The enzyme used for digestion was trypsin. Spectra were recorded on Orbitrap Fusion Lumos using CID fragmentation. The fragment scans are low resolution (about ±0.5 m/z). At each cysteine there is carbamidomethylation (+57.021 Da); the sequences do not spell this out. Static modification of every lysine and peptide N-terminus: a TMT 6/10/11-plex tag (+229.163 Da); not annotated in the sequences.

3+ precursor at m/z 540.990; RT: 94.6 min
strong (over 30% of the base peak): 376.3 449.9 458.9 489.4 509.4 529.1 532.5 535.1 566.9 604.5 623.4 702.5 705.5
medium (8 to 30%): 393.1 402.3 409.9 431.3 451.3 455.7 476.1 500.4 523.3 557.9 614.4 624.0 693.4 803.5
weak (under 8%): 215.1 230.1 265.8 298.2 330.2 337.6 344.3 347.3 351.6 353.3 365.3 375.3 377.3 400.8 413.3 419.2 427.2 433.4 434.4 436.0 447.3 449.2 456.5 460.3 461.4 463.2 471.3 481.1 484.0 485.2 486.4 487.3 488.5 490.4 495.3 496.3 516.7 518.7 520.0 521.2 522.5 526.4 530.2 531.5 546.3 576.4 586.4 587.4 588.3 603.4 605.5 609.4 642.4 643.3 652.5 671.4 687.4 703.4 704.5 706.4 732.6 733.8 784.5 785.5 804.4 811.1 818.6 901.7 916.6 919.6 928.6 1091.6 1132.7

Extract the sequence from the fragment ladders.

The 3+ precursor ion, m/z 540.990, has neutral mass 1619.948 Da.

y series, reading in from the C-terminus, initial value water plus a proton (19.018):
y1 376.3: +357.3 = K(+229.16)
y2 489.4: +113.1 = L/I
y3 604.5: +115.1 = D
y4 705.5: +101.0 = T
y5 818.6: +113.1 = L/I
y6 919.6: +101.0 = T
Step from the final y ion to the whole peptide (MH+): 701.4 = perhaps D + K(+229.16), after taking off the terminal +229.16 (order unknown)

From the N-terminus, the b series, with one proton (1.007) as its origin:
b? 546.3: +545.3 = perhaps C(+57.02) + R, after taking off the terminal +229.16 (order unknown)
b? 603.4: +57.1 = G
b? 702.5: +99.1 = V
b? 803.5: +101.0 = T
b? 916.6: +113.1 = L/I
b? 1132.7: +216.1 = perhaps D + T, or E + S (order unknown)
MH+ - H2O - last b ion: 470.2 = perhaps K(+229.16) + L/I (order unknown)

So far the sequence reads [545.3 Da]GVTLTDLK, with masses in place of the unread parts. L is written for L/I.

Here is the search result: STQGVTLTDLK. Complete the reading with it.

Gap 545.3 -> (tmt)-STQ (545.301)
The peptide's calculated mass is 1619.950 Da.

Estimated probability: 99%
Fragment assignments:
y1: 376.3
y1 13C: 377.3
b6-H2O++: 393.1
b6++: 402.3
y5++: 409.9
b7-H2O++: 449.9
y6-H2O++: 451.3
b7++: 458.9
y6++: 460.3
y2: 489.4
y2 13C: 490.4
b8-H2O++: 500.4
b8++: 509.4
parent-H2O+++: 535.1
b3: 546.3
b9-H2O++: 557.9
b9++: 566.9
b4: 603.4
y3: 604.5
y3 13C: 605.5
b10-H2O++: 614.4
b10++: 623.4
b5: 702.5
b5 13C: 703.4
y4: 705.5
y4 13C: 706.4
b6-H2O: 785.5
b6: 803.5
b6 13C: 804.4
y5: 818.6
b7: 916.6
y6: 919.6
b9: 1132.7